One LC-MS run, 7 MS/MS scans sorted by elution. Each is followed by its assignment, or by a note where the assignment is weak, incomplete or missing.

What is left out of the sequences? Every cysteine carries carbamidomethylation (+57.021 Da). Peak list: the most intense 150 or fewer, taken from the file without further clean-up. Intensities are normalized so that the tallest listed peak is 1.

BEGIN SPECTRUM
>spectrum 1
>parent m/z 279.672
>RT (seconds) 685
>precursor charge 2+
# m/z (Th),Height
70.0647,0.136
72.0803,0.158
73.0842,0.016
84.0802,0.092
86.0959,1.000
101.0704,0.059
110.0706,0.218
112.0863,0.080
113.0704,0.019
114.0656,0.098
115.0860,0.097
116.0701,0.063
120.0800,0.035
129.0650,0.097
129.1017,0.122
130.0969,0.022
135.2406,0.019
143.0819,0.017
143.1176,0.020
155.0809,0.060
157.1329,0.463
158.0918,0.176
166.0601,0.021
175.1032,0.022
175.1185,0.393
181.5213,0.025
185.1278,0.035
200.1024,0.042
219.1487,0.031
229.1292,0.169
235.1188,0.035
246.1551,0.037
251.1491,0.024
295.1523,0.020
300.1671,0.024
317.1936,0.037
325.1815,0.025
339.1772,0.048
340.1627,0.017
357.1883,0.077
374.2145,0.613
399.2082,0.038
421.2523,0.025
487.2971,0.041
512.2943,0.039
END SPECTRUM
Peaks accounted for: nothing assigned
Ranking: not identified

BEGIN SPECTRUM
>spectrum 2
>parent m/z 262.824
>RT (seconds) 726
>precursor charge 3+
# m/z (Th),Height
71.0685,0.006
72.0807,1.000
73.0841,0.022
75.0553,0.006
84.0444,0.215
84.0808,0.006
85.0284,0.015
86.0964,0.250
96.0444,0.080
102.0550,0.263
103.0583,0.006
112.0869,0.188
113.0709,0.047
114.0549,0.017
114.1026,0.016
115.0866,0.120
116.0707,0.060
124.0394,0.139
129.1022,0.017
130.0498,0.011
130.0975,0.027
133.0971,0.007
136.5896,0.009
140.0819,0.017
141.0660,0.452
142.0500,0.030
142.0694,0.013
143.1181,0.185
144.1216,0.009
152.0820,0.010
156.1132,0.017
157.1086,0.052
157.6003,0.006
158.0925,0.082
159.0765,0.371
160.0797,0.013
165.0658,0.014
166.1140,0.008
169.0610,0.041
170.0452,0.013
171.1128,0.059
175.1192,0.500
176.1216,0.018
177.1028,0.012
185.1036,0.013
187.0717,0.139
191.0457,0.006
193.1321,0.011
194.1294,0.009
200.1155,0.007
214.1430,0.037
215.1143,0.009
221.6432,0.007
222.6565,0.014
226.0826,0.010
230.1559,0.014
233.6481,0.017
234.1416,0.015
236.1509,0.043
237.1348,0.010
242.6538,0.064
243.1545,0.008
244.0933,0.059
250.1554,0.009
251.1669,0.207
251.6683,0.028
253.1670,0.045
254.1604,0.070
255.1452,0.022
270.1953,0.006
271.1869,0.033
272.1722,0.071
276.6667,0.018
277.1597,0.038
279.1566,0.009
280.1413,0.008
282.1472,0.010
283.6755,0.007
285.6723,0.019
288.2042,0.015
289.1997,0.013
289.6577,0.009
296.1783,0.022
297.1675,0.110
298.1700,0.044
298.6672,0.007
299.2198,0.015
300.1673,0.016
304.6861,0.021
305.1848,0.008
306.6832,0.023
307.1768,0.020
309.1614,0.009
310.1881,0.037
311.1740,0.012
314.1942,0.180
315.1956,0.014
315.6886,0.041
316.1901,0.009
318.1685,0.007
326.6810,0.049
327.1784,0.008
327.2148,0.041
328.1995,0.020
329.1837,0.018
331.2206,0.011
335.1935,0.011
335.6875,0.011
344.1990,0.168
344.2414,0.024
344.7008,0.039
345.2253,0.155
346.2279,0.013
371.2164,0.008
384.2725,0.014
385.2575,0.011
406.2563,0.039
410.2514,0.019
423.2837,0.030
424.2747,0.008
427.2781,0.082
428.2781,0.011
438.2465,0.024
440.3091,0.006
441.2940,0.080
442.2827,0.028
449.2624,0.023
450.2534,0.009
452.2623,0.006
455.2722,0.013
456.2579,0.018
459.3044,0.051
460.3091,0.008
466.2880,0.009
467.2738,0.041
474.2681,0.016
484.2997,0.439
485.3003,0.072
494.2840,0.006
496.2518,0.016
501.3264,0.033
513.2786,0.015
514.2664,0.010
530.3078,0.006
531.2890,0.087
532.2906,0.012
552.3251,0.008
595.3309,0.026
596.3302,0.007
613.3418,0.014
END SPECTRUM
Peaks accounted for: 175.12: y(1) | 331.22: y(2) | 166.11: y(2)^2+ | 222.66: y(3)^2+ | 501.33: y(4) | 251.17: y(4)^2+ | 315.69: y(5)^2+ | 344.20: y(6)^2+ | 157.11: y(1)-H2O | 158.09: y(1)-NH3 | 314.19: y(2)-NH3 | 157.60: y(2)-NH3^2+ | 427.28: y(3)-NH3 | 214.14: y(3)-NH3^2+ | 484.30: y(4)-NH3 | 242.65: y(4)-NH3^2+ | 613.34: y(5)-NH3 | 306.68: y(5)-H2O^2+ | 307.18: y(5)-NH3^2+ | 335.19: y(6)-H2O^2+ | 335.69: y(6)-NH3^2+ | 129.10: a(2) | 143.12: int. GL-CO | 159.08: int. GE-CO | 169.06: int. GE-H2O | 171.11: int. GL | 187.07: int. GE | 226.08: int. GEG-H2O | 244.09: int. GEG | 270.20: int. LR | 327.21: int. GLR | 456.26: int. EGLR | 72.08: immonium V | 84.04: immonium E-H2O | 86.10: immonium L/I | 102.06: immonium E | 112.09: immonium R-NH3 | 73.08: immonium V isotope | 103.06: immonium E isotope | 144.12: int. GL-CO isotope | 160.08: int. GE-CO isotope | 176.12: y(1) isotope | 243.15: y(4)-NH3^2+ isotope | 251.67: y(4)^2+ isotope | 315.20: y(2)-NH3 isotope | 316.19: y(5)^2+ isotope | 344.70: y(6)^2+ isotope | 428.28: y(3)-NH3 isotope | 485.30: y(4)-NH3 isotope
Ranking:
  VGEGLRR - likely
  RVGEGLR - unlikely
The fragments do not clearly separate these candidates.

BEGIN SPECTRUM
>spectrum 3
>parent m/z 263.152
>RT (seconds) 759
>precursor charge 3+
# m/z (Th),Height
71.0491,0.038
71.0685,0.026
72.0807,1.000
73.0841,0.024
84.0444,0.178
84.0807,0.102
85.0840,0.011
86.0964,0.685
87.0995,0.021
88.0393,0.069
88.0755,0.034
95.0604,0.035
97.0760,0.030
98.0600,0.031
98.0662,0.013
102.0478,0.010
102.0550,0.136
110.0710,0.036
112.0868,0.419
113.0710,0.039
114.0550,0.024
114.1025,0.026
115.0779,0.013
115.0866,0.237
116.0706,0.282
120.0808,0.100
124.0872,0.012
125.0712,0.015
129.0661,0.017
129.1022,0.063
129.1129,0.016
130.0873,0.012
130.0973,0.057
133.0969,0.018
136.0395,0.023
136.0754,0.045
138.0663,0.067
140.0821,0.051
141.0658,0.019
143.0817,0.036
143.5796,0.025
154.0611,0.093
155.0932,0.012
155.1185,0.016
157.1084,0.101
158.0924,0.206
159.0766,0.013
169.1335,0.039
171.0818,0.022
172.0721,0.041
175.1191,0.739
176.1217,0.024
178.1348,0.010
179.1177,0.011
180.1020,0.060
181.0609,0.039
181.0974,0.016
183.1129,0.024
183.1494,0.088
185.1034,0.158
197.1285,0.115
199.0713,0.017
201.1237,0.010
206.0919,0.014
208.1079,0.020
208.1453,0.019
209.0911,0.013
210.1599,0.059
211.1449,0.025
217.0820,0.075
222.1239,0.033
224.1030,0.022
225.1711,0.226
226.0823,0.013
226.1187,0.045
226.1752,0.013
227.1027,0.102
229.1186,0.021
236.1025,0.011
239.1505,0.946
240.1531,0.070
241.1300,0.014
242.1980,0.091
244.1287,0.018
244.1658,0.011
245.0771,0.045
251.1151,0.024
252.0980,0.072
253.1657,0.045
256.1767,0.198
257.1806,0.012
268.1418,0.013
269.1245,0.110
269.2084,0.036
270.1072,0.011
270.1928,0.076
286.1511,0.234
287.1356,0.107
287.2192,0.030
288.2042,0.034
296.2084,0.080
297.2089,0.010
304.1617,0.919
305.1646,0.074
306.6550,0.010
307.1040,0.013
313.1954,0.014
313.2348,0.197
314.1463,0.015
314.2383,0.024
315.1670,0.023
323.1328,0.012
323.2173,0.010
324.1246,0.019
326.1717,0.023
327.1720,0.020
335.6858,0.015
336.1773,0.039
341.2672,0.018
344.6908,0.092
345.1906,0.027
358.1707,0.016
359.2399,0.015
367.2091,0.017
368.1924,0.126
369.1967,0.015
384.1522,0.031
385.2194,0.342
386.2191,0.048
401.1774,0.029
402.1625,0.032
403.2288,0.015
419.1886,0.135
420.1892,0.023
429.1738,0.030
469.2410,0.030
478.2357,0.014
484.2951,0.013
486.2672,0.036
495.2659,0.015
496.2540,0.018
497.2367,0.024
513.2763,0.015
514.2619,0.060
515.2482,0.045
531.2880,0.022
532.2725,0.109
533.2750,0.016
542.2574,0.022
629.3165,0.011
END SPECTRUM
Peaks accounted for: nothing assigned
Ranking: unknown

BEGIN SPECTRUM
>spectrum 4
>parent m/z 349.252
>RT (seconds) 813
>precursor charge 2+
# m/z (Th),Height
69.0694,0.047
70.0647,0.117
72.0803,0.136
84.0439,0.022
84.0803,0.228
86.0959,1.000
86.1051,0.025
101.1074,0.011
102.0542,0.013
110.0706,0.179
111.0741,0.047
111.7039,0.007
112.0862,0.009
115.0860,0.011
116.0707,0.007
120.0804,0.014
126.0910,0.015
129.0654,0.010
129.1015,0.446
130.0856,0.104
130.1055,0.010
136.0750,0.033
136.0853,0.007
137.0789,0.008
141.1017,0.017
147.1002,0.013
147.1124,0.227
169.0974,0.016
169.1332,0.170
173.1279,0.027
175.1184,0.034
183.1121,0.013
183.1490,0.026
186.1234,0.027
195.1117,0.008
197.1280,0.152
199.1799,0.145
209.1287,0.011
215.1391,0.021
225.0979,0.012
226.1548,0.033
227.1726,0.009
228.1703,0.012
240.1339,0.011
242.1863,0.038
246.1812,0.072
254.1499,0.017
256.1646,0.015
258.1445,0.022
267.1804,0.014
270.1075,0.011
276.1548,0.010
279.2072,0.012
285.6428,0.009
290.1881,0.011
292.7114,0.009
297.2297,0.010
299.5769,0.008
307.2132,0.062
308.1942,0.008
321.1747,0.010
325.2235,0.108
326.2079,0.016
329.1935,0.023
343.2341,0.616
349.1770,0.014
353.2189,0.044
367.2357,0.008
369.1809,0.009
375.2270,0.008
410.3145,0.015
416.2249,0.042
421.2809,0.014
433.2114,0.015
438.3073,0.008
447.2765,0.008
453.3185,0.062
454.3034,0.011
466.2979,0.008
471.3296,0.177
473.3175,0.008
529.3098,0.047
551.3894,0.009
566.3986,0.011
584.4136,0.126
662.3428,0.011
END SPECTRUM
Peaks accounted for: nothing assigned
Ranking: no peptide assigned

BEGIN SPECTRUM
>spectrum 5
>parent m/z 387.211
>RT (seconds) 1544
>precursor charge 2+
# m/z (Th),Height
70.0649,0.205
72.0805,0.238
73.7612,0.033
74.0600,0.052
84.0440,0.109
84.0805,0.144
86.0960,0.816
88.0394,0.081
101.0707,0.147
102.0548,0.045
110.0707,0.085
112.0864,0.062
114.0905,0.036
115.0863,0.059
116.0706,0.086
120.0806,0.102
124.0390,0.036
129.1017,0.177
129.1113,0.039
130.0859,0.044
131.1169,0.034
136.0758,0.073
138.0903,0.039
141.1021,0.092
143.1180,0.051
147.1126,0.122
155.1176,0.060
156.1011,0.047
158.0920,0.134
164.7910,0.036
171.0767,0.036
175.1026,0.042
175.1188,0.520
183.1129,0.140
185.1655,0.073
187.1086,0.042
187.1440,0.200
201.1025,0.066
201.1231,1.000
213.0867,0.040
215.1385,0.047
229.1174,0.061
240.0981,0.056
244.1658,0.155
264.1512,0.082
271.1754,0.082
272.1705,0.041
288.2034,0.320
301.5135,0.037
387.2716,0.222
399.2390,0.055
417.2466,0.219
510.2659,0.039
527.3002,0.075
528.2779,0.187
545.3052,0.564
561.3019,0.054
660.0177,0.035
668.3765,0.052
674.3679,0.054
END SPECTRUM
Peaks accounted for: nothing assigned
Ranking: not identified

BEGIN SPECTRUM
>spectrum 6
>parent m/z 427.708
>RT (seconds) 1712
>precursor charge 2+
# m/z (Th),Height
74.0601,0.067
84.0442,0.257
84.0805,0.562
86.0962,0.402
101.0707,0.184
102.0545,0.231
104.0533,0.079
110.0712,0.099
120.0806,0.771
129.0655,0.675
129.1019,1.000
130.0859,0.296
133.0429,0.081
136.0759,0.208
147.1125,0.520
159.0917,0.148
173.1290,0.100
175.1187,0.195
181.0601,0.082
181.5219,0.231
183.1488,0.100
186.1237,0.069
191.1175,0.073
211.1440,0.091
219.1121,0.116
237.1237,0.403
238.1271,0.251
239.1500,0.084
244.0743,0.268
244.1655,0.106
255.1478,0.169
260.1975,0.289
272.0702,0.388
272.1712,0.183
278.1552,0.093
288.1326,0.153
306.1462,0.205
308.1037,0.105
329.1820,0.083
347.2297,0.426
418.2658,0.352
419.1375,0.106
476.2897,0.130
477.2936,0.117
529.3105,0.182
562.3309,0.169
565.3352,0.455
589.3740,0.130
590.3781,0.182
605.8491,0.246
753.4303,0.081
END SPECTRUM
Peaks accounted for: 147.11: y(1) | 260.20: y(2) | 347.23: y(3) | 418.27: y(4) | 565.34: y(5) | 129.10: y(1)-H2O | 130.09: y(1)-NH3 | 272.07: b(2)-H2O | 419.14: b(3)-H2O | 102.05: a(1) | 288.13: int. FAS-H2O | 306.15: int. FAS | 84.04: immonium E-H2O | 84.08: immonium K-NH3 | 86.10: immonium L/I | 120.08: immonium F | 133.04: immonium C(cam)
Ranking:
  ECFASLK - probable

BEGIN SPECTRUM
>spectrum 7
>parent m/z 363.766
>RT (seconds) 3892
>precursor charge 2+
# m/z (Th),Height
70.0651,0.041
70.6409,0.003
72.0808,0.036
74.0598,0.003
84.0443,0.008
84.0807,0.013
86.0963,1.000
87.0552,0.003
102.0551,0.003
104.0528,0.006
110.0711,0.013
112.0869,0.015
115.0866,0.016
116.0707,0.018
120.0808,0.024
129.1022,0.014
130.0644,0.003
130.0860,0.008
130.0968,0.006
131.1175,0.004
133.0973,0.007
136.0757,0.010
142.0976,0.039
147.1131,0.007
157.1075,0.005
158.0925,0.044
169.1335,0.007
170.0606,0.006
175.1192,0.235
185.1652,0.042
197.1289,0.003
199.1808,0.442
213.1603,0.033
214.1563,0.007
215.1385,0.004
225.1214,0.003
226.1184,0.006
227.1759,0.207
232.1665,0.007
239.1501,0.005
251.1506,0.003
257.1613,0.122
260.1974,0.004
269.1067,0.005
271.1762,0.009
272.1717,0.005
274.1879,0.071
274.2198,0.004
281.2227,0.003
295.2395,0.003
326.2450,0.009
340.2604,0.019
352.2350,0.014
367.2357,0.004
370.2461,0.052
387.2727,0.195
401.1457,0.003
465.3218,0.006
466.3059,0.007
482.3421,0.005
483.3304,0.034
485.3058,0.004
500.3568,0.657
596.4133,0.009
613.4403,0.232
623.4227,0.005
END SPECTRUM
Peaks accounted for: nothing assigned
Ranking: unknown

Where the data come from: The sample analysed here came from Toxoplasma gondii ME49. Recorded for this sample: strain: ME49; extract: in-gel tryptic digest. The protease used was trypsin. Which instrument? Orbitrap Eclipse.